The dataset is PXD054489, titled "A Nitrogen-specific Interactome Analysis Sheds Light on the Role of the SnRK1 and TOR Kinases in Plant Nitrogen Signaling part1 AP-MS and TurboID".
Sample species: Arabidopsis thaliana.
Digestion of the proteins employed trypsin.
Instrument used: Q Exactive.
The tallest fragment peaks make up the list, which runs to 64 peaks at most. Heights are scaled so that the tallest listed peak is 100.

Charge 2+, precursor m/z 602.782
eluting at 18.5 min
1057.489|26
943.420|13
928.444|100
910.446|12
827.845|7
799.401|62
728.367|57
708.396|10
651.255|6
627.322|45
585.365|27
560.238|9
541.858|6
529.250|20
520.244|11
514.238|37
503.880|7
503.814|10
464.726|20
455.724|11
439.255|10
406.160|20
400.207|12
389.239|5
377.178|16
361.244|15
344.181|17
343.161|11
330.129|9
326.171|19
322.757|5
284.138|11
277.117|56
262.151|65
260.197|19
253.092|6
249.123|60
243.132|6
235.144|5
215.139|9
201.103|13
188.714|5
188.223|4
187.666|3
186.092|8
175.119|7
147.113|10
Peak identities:
- 175.119: y(1)
- 262.151: y(2)
- 377.178: y(3)
- 514.238: y(4)
- 627.322: y(5)
- 728.367: y(6)
- 799.401: y(7)
- 400.207: y(7)^2
- 928.444: y(8)
- 464.726: y(8)^2
- 1057.489: y(9)
- 529.250: y(9)^2
- 277.117: b(2)
- 406.160: b(3)
- 943.420: b(8)
- 455.724: y(8)-H2O^2
- 520.244: y(9)-H2O^2
- 560.238: b(5)-H2O
- 249.123: a(2)
- 215.139: internal TI
- 253.092: internal HD
- 330.129: internal EEA
Call: FEEATIHDSR - 99%
Mods: none
Chemical formula: C51H77N15O19
Calculated mass: 1203.5520 Da
Share of listed intensity explained: 73%
Cleavages seen: 9 of 9
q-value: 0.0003
Residues whose order the peaks leave open: none